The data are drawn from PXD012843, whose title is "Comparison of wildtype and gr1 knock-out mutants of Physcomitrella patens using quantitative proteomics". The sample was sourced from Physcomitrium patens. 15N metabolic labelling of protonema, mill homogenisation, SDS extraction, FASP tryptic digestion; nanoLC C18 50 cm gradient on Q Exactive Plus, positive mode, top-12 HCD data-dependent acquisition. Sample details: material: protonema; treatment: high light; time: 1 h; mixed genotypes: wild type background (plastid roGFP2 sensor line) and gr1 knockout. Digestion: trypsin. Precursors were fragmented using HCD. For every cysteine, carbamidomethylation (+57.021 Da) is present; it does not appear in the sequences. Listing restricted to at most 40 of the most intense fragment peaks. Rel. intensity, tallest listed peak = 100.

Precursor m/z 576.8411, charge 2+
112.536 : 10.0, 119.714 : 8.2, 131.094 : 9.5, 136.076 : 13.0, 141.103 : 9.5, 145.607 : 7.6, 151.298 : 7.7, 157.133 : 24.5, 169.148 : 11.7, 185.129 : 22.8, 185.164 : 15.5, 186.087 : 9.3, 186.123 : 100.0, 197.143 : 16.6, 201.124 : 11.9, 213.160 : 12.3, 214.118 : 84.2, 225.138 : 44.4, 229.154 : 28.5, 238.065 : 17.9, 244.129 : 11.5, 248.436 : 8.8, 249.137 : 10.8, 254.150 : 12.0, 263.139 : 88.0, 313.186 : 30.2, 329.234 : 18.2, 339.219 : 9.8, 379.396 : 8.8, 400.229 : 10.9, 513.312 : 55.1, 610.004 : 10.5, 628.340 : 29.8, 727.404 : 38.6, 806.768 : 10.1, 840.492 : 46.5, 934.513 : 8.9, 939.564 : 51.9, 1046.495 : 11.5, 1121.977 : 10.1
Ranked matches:
- NVVLVDIRPQ: 99%
Precursor mass error: +1.2 ppm
Backbone bonds with an ion: 7 of 9
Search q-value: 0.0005
Organism: Physcomitrium patens
Precursor neutral mass: 1151.668 Da
Peptide ends: one end was not made by the enzyme
Stretches of unproven order: N1-V2, P9-Q10
Identified fragments:
ion	m/z
internal VL-CO	185.164
a2	186.123
internal VL	213.160
b2	214.118
y2	244.129
b3	313.186
y3	400.229
y4	513.312
y5	628.340
y6	727.404
y7	840.492
y8	939.564